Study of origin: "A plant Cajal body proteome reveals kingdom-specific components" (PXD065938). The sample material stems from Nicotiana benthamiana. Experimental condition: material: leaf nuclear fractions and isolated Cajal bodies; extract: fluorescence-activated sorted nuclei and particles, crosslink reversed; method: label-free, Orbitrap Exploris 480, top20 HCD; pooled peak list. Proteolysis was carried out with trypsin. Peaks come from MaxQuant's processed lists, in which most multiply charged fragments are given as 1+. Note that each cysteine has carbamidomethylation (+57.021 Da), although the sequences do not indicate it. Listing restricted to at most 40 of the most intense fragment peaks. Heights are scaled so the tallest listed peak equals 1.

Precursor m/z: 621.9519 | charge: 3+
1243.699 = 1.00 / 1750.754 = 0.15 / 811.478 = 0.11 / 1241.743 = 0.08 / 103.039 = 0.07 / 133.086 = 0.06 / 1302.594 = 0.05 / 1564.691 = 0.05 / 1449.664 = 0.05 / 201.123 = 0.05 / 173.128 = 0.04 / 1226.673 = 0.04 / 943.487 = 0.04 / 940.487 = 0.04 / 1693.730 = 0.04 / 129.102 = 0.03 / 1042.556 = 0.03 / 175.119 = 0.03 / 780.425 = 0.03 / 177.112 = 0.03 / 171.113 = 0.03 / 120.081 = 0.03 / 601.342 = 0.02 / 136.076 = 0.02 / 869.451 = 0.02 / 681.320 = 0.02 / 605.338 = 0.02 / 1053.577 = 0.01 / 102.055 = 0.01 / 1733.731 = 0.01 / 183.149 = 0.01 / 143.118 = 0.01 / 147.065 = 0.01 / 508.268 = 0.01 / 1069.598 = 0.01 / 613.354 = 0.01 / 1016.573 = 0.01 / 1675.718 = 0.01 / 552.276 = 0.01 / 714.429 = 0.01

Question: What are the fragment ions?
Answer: 175.119 (y1 +R); 552.276 (y4 +FTE); 681.320 (y5 +E); 1302.594 (y10); 1449.664 (y11 +F); 1564.691 (y12 +D); 1693.730 (y13 +E); 1750.754 (y14 +G); 171.113 (b2 +LG); 1675.718 (y13-H2O); 1733.731 (y14-NH3); 143.118 (a2); 102.055 (immonium E); 120.081 (immonium F); 136.076 (immonium Y)

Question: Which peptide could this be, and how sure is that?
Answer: LGEDFSENYKEFTER
Match confidence: 0.95
Competing matches: n/a

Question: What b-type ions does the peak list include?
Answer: b2.

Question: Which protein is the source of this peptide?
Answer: Apoptosis inhibitor 5-like isoform X1 (LOC104229394, A0A1U7WP33, Nicotiana sylvestris), residues 386 to 400 (shared; other genes: 2).

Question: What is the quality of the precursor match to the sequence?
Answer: Since the calculated m/z is 621.9514, the error works out to +0.9 ppm.

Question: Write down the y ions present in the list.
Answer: y1, y4, y5, y10, y11, y12, y13 and y14.